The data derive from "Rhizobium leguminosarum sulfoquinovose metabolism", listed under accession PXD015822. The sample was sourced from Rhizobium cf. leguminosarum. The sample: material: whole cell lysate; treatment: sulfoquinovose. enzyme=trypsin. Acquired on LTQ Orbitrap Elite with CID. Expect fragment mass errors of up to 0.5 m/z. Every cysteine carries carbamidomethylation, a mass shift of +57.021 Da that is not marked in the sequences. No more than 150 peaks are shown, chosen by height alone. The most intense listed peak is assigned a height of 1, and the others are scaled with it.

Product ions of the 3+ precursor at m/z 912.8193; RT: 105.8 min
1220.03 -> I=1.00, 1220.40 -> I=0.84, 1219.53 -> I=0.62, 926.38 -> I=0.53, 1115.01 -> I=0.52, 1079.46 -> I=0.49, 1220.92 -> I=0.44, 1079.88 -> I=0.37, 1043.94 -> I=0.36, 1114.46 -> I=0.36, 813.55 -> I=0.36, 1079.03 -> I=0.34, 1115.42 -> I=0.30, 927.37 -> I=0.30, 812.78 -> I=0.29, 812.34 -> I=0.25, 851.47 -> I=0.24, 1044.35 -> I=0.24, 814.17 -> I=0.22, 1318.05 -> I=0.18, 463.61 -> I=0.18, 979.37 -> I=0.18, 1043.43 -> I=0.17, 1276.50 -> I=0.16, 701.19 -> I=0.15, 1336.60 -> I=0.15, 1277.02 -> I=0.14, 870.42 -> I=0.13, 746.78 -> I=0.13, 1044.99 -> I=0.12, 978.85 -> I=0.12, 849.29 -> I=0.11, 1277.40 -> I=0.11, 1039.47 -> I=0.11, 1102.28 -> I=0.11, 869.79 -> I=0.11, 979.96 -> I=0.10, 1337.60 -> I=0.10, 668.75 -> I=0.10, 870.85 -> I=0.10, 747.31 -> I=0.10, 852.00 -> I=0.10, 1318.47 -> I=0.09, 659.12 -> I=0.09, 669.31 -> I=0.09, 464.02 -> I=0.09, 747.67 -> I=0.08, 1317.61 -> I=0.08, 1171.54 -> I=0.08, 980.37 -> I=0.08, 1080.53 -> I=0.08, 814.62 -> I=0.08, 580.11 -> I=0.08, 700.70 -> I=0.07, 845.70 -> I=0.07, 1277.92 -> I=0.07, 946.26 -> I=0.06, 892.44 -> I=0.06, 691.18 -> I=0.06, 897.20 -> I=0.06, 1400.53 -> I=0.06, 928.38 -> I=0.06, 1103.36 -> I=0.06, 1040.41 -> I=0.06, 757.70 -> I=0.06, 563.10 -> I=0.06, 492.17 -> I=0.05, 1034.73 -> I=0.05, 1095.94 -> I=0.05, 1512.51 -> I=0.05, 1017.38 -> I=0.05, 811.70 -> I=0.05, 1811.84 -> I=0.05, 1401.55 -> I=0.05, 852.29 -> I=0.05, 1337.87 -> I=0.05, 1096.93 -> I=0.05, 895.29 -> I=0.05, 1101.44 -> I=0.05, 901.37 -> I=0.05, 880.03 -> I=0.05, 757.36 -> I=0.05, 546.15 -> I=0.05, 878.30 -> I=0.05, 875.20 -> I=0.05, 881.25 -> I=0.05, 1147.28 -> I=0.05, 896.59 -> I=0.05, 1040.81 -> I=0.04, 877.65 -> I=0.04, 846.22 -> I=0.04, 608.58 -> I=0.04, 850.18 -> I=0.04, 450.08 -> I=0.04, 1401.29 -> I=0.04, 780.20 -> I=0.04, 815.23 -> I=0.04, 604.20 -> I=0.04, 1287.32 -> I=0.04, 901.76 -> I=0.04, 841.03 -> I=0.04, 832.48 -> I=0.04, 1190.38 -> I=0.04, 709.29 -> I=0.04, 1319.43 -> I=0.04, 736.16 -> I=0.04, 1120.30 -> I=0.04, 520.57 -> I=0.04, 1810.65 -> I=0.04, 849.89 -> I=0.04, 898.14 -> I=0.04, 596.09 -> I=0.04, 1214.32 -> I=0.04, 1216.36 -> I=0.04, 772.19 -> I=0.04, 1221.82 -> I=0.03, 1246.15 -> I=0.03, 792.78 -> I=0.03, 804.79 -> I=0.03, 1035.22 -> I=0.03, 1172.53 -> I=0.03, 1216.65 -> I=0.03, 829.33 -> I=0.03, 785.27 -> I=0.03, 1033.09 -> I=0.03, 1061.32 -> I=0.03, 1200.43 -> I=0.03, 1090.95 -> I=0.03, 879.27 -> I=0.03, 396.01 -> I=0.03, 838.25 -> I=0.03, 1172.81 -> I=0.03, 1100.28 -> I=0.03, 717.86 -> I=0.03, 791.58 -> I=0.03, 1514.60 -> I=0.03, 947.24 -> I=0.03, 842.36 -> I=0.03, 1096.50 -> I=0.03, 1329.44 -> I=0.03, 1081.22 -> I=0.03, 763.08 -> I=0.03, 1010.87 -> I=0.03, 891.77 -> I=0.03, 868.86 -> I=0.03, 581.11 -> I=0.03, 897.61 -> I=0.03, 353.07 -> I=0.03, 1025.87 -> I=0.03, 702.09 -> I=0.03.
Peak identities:
y9	926.38
y9^2	464.02
y13	1336.60
y13^2	668.75
y14^2 +R	746.78
y15^2 +M	812.78
y16^2 +D	870.42
y18^2 +MS	979.37
y19^2 +E	1043.94
y20^2 +A	1079.46
y21^2 +A	1115.01
y22^2 +I	1171.54
y23^2 +P	1220.03
y23^3	813.55
y24^2 +N	1276.50
y24^3	851.47
b13	1400.53
b13^2	701.19
b16^2 +PSL	849.29
y10 or b20^2	1039.47
y9 13C	927.37
y13 13C	1337.60
Proposed sequence: LANPIAAEMSDMRPSLLPGLLTAAQR (0.99)
Mods: none; Elemental formula: C118H202N34O36S2; Precursor mass error: -3.7 ppm; Bonds covered: 13 of 25; Order taken from the database: L1-A2, M9-S10, P14-L16, P18-R26